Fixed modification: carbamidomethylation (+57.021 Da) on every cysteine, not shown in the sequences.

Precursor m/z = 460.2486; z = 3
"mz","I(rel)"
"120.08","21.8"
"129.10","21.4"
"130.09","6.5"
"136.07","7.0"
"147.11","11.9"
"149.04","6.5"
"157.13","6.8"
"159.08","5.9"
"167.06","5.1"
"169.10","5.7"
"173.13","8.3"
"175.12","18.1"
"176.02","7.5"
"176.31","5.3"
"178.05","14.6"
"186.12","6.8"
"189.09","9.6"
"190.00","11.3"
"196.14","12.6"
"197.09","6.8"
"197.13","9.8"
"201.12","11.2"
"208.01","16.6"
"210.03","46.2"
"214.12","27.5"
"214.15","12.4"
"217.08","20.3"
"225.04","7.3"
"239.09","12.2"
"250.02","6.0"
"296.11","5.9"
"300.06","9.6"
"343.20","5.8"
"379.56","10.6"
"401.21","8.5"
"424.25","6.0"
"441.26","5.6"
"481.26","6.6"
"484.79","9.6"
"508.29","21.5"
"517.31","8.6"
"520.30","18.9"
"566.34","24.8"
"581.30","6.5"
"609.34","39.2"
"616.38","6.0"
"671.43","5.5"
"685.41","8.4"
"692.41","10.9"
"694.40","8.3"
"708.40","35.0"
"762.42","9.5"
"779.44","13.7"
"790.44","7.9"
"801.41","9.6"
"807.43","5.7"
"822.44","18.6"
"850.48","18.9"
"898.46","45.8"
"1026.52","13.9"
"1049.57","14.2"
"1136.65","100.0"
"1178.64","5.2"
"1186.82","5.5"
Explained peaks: 175.12 -> y1, 517.31 -> y4, 616.38 -> y5, 779.44 -> y6, 850.48 -> y7, 1049.57 -> y9, 201.12 -> b2, 401.21 -> b4, 762.42 -> y6-NH3, 481.26 -> y8-NH3++, 581.30 -> y10-NH3++, 173.13 -> a2, 136.07 -> immonium Y
Possible identities:
1. LSEAQAYVDKVR (confidence 0.99)
Formula: C60H99N17O20 | Theoretical neutral mass: 1377.7252 Da | Matched intensity: 15% | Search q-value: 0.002 | Measured neutral mass: 1377.724 Da

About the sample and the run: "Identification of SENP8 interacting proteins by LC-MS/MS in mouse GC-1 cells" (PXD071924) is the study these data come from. The sample comes from Mus musculus. Recorded for this sample: strain: GC-1 spermatogonial cell line; material: cell lysate; genotype: Flag-SENP8 overexpression; extract: anti-Flag immunoprecipitation, in-gel digest. For digestion, trypsin was used. Mass spectrometer used: Orbitrap Fusion Lumos. Charge deconvolution was applied to those fragments whose charge was readable.